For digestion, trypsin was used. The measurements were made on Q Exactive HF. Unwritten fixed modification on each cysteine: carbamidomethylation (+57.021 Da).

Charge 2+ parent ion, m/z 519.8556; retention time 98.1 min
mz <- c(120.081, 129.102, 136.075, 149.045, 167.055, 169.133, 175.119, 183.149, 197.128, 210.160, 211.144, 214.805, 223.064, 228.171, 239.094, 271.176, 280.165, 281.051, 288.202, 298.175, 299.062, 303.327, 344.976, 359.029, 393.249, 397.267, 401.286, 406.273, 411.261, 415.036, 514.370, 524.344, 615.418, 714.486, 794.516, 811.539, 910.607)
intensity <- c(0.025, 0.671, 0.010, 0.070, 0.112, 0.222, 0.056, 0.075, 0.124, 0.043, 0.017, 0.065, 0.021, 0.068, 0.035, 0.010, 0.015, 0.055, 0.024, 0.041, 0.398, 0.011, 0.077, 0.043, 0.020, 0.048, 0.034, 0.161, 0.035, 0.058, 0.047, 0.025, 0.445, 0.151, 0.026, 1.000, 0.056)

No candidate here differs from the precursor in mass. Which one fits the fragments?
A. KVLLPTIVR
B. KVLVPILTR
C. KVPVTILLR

It's C: KVPVTILLR.

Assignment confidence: confident
Assigned peaks: 169.13: VP-CO internal, 175.12: y1, 197.13: VP internal, 210.16: b2-H2O, 211.14: b2-NH3, 228.17: b2, 271.18: y2-NH3, 280.17: PVT-H2O internal, 288.20: y2, 298.18: PVT internal, 397.27: y7-H2O 2+, 401.29: y3, 406.27: y7 2+, 411.26: PVTI internal, 514.37: y4, 524.34: PVTIL internal, 615.42: y5, 714.49: y6, 794.52: y7-NH3, 811.54: y7, 910.61: y8